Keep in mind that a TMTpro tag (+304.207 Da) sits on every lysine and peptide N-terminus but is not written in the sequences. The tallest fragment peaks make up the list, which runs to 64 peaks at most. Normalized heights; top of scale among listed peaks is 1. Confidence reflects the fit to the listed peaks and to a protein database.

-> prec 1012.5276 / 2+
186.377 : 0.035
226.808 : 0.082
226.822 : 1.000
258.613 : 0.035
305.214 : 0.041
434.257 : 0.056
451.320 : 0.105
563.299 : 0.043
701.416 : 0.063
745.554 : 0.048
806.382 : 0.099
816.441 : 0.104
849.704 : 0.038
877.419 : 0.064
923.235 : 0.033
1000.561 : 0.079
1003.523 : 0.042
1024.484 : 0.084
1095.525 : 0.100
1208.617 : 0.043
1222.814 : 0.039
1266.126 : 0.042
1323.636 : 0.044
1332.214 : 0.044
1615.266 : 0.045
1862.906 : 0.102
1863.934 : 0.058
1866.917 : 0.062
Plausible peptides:
- EEQDAFAIDSYK - 0.99
PTMs: only the fixed ones | Theoretical neutral mass: 2023.0395 Da | Precursor mass error: +0.6 ppm | Bonds covered: 9 of 11 | From protein: Probable acetyl-CoA acetyltransferase (Bd2095, Q6MLB9) | Taxon: Bdellovibrio bacteriovorus | Observed mass: 2023.041 Da
Matched peaks:
305.214,cleaved tag
434.257,b_1
451.320,y_1
563.299,b_2
701.416,y_3
806.382,b_4
816.441,y_4
877.419,b_5
1000.561,y_6
1003.523,precursor-H2O^2
1024.484,b_6
1095.525,b_7
1208.617,b_8
1323.636,b_9

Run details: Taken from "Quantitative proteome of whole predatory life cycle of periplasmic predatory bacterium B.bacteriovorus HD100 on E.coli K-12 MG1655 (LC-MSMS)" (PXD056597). Sample from Bdellovibrio bacteriovorus HD100. Sample details: strain: HD100 and K-12 MG1655; material: cell pellet; genotype: wild type; medium: Ca/HEPES buffer. The protein sample was treated with trypsin for digestion. Source instrument: Orbitrap Fusion Lumos.